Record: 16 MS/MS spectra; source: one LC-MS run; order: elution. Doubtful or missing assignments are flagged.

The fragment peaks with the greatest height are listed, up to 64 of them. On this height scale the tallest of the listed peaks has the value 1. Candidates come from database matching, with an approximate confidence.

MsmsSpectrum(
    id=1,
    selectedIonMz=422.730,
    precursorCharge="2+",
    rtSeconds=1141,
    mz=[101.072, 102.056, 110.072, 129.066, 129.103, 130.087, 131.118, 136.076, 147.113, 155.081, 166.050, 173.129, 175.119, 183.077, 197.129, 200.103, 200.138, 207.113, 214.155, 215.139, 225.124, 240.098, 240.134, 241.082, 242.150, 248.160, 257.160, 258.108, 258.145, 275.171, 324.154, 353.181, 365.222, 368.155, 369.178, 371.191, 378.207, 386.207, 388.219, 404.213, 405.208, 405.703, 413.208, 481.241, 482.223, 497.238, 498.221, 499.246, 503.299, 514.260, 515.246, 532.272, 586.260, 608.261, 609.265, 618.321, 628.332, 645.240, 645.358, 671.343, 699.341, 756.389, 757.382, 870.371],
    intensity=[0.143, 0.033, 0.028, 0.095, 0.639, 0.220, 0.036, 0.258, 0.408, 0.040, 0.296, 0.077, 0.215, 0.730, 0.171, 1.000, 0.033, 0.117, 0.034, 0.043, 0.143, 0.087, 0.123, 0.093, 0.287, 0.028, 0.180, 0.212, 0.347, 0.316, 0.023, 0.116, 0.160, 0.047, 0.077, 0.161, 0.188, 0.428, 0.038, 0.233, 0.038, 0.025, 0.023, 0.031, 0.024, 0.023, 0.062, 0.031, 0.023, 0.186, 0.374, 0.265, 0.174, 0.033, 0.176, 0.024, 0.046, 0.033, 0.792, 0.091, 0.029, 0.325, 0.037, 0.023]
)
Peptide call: AQIQEQK
Estimated probability: 98%
PTMs: none
Calculated mass: 843.4450 Da
Intensity explained: 72%
Precursor neutral mass: 843.445 Da
Stretches of unproven order: A1-Q2
Fragment annotation:
* 200.103 = b2
* 645.358 = y5
* 183.077 = b2-NH3
* 129.103 = y1-H2O
* 386.207 = y3-H2O
* 147.113 = y1
* 515.246 = y4-NH3
* 258.145 = y2-NH3
* 756.389 = y6-NH3
* 275.171 = y2
* 242.150 = internal QI
* 532.272 = y4
* 404.213 = y3
* 130.087 = y1-NH3
* 258.108 = internal QE
* 378.207 = y6-H2O++
* 514.260 = y4-H2O
* 257.160 = y2-H2O
* 371.191 = internal IQE
* 101.072 = immonium Q
* 353.181 = internal IQE-H2O
* 240.098 = internal QE-H2O
* 628.332 = y5-NH3
* 214.155 = internal QI-CO
* 102.056 = immonium E

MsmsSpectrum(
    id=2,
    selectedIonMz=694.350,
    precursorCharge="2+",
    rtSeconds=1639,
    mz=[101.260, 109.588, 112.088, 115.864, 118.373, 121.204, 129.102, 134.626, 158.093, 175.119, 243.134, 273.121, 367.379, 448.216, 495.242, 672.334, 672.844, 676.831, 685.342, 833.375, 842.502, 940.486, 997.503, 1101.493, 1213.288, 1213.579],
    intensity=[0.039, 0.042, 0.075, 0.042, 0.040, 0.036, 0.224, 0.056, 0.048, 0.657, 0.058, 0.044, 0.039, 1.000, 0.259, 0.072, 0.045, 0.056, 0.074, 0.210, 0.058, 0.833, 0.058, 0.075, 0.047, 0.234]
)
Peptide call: GVIERGNVDGTDR
Estimated probability: 90%
PTMs: none
Calculated mass: 1386.6852 Da
Intensity explained: 87%
Protein's organism: Homo sapiens
Precursor neutral mass: 1386.685 Da
Stretches of unproven order: G1-E4, G6-D9, T11-D12
Fragment annotation:
* 448.216 = y4
* 940.486 = b9
* 175.119 = y1
* 495.242 = y9++
* 1213.579 = b12
* 129.102 = a2
* 833.375 = y8
* 112.088 = immonium R-NH3
* 1101.493 = y10-NH3
* 685.342 = p-H2O++
* 997.503 = b10
* 243.134 = internal IE
* 158.093 = y1-NH3
* 273.121 = y2-NH3

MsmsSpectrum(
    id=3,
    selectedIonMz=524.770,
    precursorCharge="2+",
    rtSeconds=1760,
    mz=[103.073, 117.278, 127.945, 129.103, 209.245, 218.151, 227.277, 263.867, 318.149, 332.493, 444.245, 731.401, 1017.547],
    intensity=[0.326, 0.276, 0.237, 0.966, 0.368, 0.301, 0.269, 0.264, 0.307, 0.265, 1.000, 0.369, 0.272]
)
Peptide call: LGM[Oxidation]ISSPEAK
Estimated probability: 90%
PTMs: oxidation on M3
Calculated mass: 1047.5270 Da
Intensity explained: 56%
Protein's organism: Homo sapiens
Precursor neutral mass: 1047.525 Da
Stretches of unproven order: L1-M3, I4-S6, P7-E8, A9-K10
Fragment annotation:
* 444.245 = y4
* 129.103 = y1-H2O
* 731.401 = y7
* 318.149 = b3
* 218.151 = y2

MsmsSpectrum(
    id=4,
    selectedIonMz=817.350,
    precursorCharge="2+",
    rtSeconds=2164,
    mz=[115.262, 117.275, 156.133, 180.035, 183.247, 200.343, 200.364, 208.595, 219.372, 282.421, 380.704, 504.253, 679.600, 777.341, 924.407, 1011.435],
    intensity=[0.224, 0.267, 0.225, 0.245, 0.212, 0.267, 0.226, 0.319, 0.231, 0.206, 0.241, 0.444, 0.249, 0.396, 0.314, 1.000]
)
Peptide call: FAM[Oxidation]EQSFSADTGGGGR
Estimated probability: 90%
PTMs: oxidation on M3
Calculated mass: 1632.6838 Da
Intensity explained: 43%
Protein's organism: Homo sapiens
Precursor neutral mass: 1632.685 Da
Stretches of unproven order: F1-Q5, S8-D10, T11-R16
Fragment annotation:
* 1011.435 = y11
* 504.253 = y6
* 777.341 = y9
* 924.407 = y10

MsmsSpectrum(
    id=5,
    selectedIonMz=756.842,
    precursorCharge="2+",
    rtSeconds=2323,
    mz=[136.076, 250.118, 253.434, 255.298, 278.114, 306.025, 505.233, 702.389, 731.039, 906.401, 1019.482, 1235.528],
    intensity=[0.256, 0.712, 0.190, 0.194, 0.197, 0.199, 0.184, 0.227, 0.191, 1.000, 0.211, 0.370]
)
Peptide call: NYDTIC[Carbamidomethyl]QINSER
Estimated probability: 90%
PTMs: carbamidomethylation on C6
Calculated mass: 1511.6675 Da
Intensity explained: 65%
Protein's organism: Homo sapiens
Precursor neutral mass: 1511.669 Da
Stretches of unproven order: N1-Y2, D3-T4, C6-I8, N9-R12
Fragment annotation:
* 906.401 = y7
* 250.118 = a2
* 136.076 = immonium Y
* 1019.482 = y8
* 278.114 = b2
* 505.233 = y4

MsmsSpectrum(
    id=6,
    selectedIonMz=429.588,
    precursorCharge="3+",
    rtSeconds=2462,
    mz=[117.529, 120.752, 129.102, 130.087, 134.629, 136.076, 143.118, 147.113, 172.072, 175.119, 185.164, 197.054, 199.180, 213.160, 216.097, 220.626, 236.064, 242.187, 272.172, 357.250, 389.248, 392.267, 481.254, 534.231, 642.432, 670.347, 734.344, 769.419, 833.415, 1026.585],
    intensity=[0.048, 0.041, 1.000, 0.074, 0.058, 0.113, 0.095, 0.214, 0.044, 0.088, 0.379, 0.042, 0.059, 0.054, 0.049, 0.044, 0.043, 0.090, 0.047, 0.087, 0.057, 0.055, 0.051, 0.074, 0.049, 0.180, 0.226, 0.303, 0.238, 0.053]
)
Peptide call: VLLKVTVDM[Oxidation]PR
Estimated probability: 99%
PTMs: oxidation on M9
Calculated mass: 1285.7428 Da
Intensity explained: 41%
Protein's organism: Homo sapiens
Precursor neutral mass: 1285.742 Da
Stretches of unproven order: V1-L2, T6-V7, D8-M9
Fragment annotation:
* 185.164 = a2
* 769.419 = y7-CH4SO
* 833.415 = y7
* 734.344 = y6
* 670.347 = y6-CH4SO
* 175.119 = y1
* 534.231 = y4
* 213.160 = b2
* 481.254 = y8++
* 272.172 = y2

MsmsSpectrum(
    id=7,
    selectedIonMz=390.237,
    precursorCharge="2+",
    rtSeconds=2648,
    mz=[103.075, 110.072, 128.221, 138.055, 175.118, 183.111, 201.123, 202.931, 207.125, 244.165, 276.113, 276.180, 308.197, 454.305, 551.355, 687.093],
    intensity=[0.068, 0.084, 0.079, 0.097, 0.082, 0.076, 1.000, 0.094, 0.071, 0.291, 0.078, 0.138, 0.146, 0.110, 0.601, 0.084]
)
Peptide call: DLPPLPK
Estimated probability: 90%
PTMs: none
Calculated mass: 778.4589 Da
Intensity explained: 74%
Protein's organism: Homo sapiens
Precursor neutral mass: 778.459 Da
Stretches of unproven order: D1-L2, P4-L5, P6-K7
Fragment annotation:
* 201.123 = a2
* 551.355 = y5
* 244.165 = y2
* 308.197 = internal LPP
* 276.180 = y5++
* 454.305 = y4

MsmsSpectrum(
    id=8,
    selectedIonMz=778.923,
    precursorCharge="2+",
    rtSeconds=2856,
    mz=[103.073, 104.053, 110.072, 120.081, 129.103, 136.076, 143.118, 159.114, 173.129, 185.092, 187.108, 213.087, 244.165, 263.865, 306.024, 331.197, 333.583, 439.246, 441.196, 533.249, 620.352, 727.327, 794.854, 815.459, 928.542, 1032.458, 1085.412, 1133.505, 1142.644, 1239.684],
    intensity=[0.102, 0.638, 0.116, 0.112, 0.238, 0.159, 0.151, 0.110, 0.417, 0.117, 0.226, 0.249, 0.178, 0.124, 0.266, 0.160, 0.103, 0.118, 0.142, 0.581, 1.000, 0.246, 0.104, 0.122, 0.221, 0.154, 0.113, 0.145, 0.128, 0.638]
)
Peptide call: VSMPDVELNLKSPK
Estimated probability: 90%
PTMs: none
Calculated mass: 1555.8280 Da
Intensity explained: 56%
Protein's organism: Homo sapiens
Precursor neutral mass: 1555.831 Da
Stretches of unproven order: V1-S2, D5-V6, E7-K11, P13-K14
Fragment annotation:
* 620.352 = y11++
* 104.053 = immonium M
* 1239.684 = y11
* 213.087 = internal PD
* 129.103 = y1-H2O
* 187.108 = b2
* 928.542 = y8
* 244.165 = y2
* 331.197 = y3
* 441.196 = internal PDVE
* 1142.644 = y10
* 185.092 = internal SP
* 159.114 = a2

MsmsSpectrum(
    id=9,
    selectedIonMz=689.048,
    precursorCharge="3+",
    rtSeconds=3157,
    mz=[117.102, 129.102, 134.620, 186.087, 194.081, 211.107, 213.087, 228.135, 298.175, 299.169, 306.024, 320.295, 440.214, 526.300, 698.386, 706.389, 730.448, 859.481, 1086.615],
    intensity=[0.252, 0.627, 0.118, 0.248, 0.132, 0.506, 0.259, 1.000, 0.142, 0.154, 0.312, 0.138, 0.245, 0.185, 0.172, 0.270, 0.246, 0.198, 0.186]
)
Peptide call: VQANLGAPDINIEGLDAKVK
Estimated probability: 90%
PTMs: none
Calculated mass: 2064.1215 Da
Intensity explained: 77%
Protein's organism: Homo sapiens
Precursor neutral mass: 2064.122 Da
Stretches of unproven order: V1-Q2, N4-L5, G6-A7, P8-I10, N11-I12, G14-K20
Fragment annotation:
* 228.135 = b2
* 129.102 = y1-H2O
* 211.107 = b2-NH3
* 706.389 = y13++
* 213.087 = internal PD
* 186.087 = internal AN
* 730.448 = y7
* 440.214 = internal PDIN
* 859.481 = y8
* 1086.615 = y10
* 526.300 = b5
* 299.169 = b3

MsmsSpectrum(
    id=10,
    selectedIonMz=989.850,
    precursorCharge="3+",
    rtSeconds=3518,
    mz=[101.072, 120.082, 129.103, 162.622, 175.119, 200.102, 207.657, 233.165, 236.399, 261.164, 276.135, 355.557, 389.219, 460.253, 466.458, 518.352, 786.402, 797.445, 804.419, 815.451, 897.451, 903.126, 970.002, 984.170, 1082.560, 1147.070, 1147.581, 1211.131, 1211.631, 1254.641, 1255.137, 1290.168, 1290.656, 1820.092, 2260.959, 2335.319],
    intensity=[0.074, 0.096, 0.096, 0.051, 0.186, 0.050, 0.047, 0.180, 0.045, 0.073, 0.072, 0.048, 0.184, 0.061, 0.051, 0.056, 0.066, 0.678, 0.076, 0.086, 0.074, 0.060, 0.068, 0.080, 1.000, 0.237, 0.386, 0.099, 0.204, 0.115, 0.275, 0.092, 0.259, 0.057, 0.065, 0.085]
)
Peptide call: IFQASKEPENTEPPTVIRDNINWLR
Estimated probability: 90%
PTMs: none
Calculated mass: 2966.5250 Da
Intensity explained: 82%
Protein's organism: Homo sapiens
Precursor neutral mass: 2966.528 Da
Stretches of unproven order: I1-F2, P8-E12, P13-D19, N20-L24
Fragment annotation:
* 1082.560 = y18++
* 797.445 = y13++
* 1147.581 = y19++ isotope
* 1255.137 = y21++ isotope
* 1147.070 = y19++
* 1211.631 = y20++ isotope
* 175.119 = y1
* 389.219 = b3
* 233.165 = a2
* 1254.641 = y21++
* 1211.131 = y20++
* 120.082 = immonium F
* 1290.168 = y22++
* 815.451 = y6
* 984.170 = p-NH3+++
* 804.419 = b7
* 101.072 = immonium Q
* 261.164 = b2
* 276.135 = internal FQ
* 786.402 = b7-H2O
* 460.253 = b4
* 903.126 = y23+++
* 200.102 = internal QA

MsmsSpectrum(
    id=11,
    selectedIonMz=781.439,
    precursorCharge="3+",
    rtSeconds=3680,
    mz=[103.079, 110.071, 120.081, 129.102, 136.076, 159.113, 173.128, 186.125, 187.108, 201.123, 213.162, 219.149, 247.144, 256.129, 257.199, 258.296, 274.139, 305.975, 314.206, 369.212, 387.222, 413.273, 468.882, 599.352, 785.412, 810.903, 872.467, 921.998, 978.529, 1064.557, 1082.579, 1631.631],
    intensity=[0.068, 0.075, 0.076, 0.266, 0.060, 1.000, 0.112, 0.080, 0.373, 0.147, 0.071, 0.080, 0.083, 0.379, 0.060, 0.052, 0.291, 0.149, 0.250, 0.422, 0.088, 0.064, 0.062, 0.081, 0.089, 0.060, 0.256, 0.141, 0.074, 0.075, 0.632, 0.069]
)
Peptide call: SVSLIVFLTDGKPTVGETHTLK
Estimated probability: 90%
PTMs: none
Calculated mass: 2341.2893 Da
Intensity explained: 82%
Protein's organism: Homo sapiens
Precursor neutral mass: 2341.295 Da
Stretches of unproven order: S1-V2, V6-K12, P13-V15, G16-E17, T18-K22
Fragment annotation:
* 159.113 = a2
* 1082.579 = y10
* 369.212 = b4-H2O
* 256.129 = b3-H2O
* 187.108 = b2
* 274.139 = b3
* 129.102 = y1-H2O
* 314.206 = internal SLI
* 201.123 = internal SL
* 921.998 = y17++
* 173.128 = internal SL-CO
* 785.412 = y7
* 387.222 = b4
* 247.144 = internal VF
* 599.352 = y5
* 219.149 = internal VF-CO
* 186.125 = internal GK
* 120.081 = immonium F
* 110.071 = immonium H
* 413.273 = internal VSLI

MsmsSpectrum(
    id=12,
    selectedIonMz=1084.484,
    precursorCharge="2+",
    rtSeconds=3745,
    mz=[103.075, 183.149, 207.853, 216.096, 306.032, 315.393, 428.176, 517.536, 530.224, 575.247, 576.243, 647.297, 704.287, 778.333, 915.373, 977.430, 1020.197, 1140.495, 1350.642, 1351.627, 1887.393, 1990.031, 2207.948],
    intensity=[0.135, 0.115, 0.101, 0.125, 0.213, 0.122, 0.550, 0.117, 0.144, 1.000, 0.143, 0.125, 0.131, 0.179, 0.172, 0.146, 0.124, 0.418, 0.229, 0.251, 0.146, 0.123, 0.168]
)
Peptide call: [Gln->pyro-Glu]-QTTNFENPIYAQMENEQK
Estimated probability: 99%
PTMs: cyclisation to pyroglutamate on the N-terminus
Calculated mass: 2166.9528 Da
Intensity explained: 62%
Protein's organism: Homo sapiens
Precursor neutral mass: 2166.953 Da
Stretches of unproven order: Q1-N4, A11-Q12, E14-K18
Fragment annotation:
* 575.247 = b5
* 428.176 = b4
* 1140.495 = y9
* 1350.642 = y11
* 778.333 = y6
* 915.373 = b8
* 977.430 = y8
* 704.287 = b6
* 647.297 = y5
* 216.096 = internal TN

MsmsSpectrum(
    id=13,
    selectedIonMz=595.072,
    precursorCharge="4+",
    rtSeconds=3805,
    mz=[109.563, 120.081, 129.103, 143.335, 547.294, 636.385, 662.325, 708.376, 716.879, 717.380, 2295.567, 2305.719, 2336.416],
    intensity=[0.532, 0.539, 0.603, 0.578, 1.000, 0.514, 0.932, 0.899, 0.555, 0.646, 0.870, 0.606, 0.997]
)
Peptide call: ETIINHRLPAAESLAVDWVSR
Estimated probability: 60%
Precursor neutral mass: 2376.259 Da
Fragment annotation:
* 547.294 = y4
* 662.325 = y5
* 708.376 = b6
* 717.380 = b13++ isotope
* 716.879 = b13++

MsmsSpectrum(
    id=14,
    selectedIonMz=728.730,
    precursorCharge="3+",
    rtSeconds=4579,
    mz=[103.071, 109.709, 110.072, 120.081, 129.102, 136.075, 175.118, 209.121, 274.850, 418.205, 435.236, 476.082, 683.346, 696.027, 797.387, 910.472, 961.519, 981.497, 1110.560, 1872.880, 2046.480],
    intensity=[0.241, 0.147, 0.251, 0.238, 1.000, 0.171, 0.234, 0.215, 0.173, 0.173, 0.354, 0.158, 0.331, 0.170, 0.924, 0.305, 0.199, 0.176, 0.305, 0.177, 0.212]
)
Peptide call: KFTKVEDIIEAINTFPYR
Estimated probability: 90%
PTMs: none
Calculated mass: 2183.1627 Da
Intensity explained: 55%
Protein's organism: Homo sapiens
Precursor neutral mass: 2183.168 Da
Stretches of unproven order: K1-I8, T14-F15, P16-Y17
Fragment annotation:
* 797.387 = y6
* 435.236 = y3
* 683.346 = y5
* 910.472 = y7
* 1110.560 = y9
* 120.081 = immonium F
* 175.118 = y1
* 961.519 = b8
* 981.497 = y8
* 418.205 = y3-NH3
* 136.075 = immonium Y

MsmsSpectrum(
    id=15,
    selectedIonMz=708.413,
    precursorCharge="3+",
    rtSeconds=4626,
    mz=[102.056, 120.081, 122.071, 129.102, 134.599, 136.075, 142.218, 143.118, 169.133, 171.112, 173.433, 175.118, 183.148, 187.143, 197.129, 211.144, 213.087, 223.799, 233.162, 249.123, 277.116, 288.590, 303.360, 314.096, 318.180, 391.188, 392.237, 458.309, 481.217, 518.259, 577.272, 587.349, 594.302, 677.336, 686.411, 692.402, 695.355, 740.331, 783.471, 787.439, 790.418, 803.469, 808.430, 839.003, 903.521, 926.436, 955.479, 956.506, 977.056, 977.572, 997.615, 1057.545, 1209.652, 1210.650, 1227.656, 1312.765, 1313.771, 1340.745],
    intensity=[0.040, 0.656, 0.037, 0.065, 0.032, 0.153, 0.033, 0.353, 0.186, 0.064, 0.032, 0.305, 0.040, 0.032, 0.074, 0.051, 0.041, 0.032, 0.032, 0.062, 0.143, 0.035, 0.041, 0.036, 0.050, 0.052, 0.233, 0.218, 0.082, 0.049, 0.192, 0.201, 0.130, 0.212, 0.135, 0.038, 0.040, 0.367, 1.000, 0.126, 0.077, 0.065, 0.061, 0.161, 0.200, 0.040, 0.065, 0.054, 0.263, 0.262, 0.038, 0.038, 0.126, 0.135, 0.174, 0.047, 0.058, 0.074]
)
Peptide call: GIFEALRPLETLPVEGLIR
Estimated probability: 99%
PTMs: none
Calculated mass: 2122.2150 Da
Intensity explained: 68%
Protein's organism: Homo sapiens
Precursor neutral mass: 2122.217 Da
Stretches of unproven order: G1-I2, L6-R7, P8-T11, G16-I18
Fragment annotation:
* 783.471 = y7
* 120.081 = immonium F
* 143.118 = a2
* 175.118 = y1
* 977.056 = y17++
* 392.237 = y7++
* 458.309 = y4
* 587.349 = y5
* 903.521 = y16++
* 169.133 = internal PV-CO
* 1227.656 = b11
* 839.003 = y15++
* 277.116 = internal FE
* 686.411 = y6
* 1210.650 = b11-NH3
* 1209.652 = b11-H2O
* 787.439 = b7
* 197.129 = internal PV
* 1340.745 = b12
* 171.112 = b2
* 249.123 = internal FE-CO
* 1313.771 = a12 isotope
* 211.144 = internal PL
* 318.180 = b3
* 518.259 = b5
* 1312.765 = a12
* 183.148 = internal PL-CO
* 102.056 = immonium E

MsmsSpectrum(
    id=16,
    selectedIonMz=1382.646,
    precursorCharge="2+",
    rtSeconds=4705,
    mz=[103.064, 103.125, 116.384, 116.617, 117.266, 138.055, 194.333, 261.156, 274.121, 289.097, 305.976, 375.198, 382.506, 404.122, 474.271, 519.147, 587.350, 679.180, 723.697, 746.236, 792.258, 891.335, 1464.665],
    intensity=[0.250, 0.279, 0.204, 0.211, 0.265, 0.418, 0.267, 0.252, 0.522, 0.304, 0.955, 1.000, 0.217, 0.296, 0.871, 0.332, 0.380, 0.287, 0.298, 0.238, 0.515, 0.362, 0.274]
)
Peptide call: IC[Carbamidomethyl]QDC[Carbamidomethyl]DLVALLEDDSGMELLVNNK
Estimated probability: 90%
PTMs: carbamidomethylation on C2 and carbamidomethylation on C5
Calculated mass: 2763.2765 Da
Intensity explained: 46%
Protein's organism: Homo sapiens
Precursor neutral mass: 2763.277 Da
Stretches of unproven order: I1-C2, Q3-D6, L7-L19, N23-K24
Fragment annotation:
* 375.198 = y3
* 474.271 = y4
* 274.121 = b2
* 792.258 = b6
* 587.350 = y5
* 519.147 = internal QDC[Carbamidomethyl]D
* 404.122 = internal C[Carbamidomethyl]QD
* 261.156 = y2

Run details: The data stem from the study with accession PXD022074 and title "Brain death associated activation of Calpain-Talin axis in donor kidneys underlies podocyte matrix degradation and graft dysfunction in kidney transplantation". The sample analysed here came from Homo sapiens. Experimental condition: run type: fraction series; material: kidney cortex biopsy, pooled; fraction: gel slice 01. Peptides were generated by digestion with trypsin. The measurements were made on Q Exactive HF.